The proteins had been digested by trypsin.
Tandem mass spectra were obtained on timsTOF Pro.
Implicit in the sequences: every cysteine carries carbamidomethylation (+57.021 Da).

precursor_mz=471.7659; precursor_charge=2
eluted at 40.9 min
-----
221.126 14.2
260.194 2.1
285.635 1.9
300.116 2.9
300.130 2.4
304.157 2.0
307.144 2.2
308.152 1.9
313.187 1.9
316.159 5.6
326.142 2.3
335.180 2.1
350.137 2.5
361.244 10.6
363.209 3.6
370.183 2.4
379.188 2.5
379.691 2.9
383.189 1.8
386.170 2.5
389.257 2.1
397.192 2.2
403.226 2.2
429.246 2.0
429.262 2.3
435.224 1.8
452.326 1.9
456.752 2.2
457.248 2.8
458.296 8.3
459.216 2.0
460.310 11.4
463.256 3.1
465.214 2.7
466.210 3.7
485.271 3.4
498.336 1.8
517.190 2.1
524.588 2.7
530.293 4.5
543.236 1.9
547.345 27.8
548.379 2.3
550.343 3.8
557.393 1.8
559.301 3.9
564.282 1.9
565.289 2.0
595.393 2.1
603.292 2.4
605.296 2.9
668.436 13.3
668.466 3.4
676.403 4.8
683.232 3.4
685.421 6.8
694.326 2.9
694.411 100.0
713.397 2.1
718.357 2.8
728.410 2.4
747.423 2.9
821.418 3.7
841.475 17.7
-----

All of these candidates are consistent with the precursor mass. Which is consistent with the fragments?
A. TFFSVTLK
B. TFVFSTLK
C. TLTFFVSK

Answer: A, TFFSVTLK.

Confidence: 0.99
Peak identities:
221.126 → a2
260.194 → y2
361.244 → y3
435.224 → int FSVT
460.310 → y4
463.256 → precursor-17^2
465.214 → b4-18
547.345 → y5
564.282 → b5-18
676.403 → y6-18
694.411 → y6
841.475 → y7